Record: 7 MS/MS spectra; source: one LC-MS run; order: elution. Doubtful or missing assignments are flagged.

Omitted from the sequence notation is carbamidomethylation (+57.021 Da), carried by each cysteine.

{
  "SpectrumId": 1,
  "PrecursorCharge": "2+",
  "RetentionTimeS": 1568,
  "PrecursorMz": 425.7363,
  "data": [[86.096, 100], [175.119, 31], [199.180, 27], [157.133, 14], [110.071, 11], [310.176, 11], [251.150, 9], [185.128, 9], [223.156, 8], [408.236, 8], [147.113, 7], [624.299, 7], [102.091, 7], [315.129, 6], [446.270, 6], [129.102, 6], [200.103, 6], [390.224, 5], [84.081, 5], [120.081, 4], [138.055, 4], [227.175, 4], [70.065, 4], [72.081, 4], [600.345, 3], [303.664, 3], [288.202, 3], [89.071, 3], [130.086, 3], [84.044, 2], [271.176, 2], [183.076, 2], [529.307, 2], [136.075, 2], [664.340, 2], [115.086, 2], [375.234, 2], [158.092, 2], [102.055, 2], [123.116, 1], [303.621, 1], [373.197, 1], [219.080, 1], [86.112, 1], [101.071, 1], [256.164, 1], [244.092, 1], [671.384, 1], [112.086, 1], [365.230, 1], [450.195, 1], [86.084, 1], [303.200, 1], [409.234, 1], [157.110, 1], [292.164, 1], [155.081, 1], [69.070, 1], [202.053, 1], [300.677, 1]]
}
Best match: no reliable match

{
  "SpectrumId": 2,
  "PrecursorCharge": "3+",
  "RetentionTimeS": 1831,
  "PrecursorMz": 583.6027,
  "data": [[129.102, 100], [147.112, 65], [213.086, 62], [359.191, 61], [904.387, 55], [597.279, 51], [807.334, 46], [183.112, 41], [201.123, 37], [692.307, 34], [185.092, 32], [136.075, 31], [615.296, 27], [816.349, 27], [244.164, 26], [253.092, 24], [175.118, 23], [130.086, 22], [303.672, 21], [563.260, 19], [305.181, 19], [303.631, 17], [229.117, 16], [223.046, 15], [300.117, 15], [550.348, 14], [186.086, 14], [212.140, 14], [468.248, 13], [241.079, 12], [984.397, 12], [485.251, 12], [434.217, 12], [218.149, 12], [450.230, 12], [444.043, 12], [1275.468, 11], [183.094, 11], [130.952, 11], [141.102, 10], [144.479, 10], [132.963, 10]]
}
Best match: unknown

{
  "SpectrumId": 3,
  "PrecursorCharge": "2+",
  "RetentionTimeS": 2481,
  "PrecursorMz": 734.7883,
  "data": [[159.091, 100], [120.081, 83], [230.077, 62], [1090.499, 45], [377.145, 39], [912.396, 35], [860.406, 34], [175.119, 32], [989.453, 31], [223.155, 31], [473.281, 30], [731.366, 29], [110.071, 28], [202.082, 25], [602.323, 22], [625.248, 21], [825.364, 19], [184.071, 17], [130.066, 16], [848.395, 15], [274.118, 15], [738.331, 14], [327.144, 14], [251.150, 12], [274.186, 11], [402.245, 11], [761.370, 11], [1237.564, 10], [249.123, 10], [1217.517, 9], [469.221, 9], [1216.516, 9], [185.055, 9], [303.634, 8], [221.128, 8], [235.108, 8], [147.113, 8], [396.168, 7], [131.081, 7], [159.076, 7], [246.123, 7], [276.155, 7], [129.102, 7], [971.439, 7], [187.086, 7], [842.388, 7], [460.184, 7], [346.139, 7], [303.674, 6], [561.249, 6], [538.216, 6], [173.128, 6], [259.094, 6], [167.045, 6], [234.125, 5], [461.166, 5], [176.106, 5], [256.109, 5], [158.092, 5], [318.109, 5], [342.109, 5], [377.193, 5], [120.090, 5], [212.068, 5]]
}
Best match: no peptide assigned
Some peaks fit a peptide that may have been co-isolated: NDFTEEEEAQVR/2 at m/z 733.82, with y1 (175.119); b2 (230.077); y2 (274.186); b3 (377.145); y3 (402.245); y4 (473.281); y5 (602.323); y6 (731.366); y7 (860.406); y8 (989.453); y9 (1090.499); y10 (1237.564)

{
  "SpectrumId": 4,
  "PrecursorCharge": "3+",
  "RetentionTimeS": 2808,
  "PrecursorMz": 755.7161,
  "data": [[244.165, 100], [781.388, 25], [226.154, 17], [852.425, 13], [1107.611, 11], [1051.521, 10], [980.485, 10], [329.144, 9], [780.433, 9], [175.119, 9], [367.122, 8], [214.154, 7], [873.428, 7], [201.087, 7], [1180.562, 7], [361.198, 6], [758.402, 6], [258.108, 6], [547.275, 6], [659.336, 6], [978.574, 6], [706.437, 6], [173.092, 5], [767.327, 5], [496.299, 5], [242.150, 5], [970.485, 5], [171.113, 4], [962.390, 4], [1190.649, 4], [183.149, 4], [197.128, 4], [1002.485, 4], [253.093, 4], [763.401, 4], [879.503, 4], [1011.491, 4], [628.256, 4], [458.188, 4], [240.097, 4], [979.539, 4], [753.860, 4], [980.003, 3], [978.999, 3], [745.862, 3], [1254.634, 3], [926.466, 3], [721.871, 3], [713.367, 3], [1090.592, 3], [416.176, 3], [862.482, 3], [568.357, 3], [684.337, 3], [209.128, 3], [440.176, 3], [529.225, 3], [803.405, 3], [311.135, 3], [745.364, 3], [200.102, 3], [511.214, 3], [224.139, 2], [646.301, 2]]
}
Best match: no reliable match
Some peaks fit a peptide that may have been co-isolated: AEQEAQAPHWWR/2 at m/z 754.86, with y1 (175.119); b2 (201.087); b3 (329.144); y2 (361.198); b4 (458.188); b5 (529.225); y3 (547.275); y4 (684.337); y5 (781.388); y6 (852.425); y7 (980.485); y8 (1051.521); y9 (1180.562)

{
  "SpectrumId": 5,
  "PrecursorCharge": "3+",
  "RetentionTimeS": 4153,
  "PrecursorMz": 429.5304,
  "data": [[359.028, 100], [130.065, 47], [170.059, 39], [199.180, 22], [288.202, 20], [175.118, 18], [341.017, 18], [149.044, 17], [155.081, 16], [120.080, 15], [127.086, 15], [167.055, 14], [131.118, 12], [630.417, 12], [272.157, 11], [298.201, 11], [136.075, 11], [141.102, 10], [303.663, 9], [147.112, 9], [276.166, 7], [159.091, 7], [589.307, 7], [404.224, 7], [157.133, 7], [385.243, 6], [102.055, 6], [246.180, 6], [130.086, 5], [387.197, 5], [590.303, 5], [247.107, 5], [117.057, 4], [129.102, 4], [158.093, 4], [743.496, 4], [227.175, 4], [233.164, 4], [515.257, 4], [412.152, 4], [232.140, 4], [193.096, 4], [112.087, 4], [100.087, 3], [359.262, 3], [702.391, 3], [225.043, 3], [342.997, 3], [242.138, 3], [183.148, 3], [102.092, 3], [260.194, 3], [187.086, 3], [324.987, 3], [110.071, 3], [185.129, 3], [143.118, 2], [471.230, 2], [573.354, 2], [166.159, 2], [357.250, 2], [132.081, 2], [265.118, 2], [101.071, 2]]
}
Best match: none found

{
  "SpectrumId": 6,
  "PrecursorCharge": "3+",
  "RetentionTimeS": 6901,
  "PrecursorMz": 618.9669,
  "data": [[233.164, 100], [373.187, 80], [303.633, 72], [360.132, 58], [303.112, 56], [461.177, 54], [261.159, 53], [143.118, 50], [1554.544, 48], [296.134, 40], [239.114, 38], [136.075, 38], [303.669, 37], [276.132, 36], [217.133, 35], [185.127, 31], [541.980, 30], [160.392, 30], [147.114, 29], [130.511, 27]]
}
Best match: unknown

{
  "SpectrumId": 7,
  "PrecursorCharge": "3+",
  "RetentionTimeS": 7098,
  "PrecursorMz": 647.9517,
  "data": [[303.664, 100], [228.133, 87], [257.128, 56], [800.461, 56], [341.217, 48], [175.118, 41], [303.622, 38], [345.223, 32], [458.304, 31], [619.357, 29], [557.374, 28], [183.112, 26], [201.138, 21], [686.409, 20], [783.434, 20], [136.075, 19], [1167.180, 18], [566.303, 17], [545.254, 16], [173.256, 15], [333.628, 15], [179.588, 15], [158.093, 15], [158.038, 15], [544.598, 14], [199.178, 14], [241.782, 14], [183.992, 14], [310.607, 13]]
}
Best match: no confident match

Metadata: The study's record names Caenorhabditis elegans and Homo sapiens. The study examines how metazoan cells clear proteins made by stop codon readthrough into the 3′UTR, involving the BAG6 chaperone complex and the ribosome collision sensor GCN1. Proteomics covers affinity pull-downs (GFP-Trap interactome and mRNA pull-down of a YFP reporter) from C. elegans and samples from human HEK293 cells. The proteins underwent trypsin digestion. Run on Q Exactive HF, fragmented with HCD.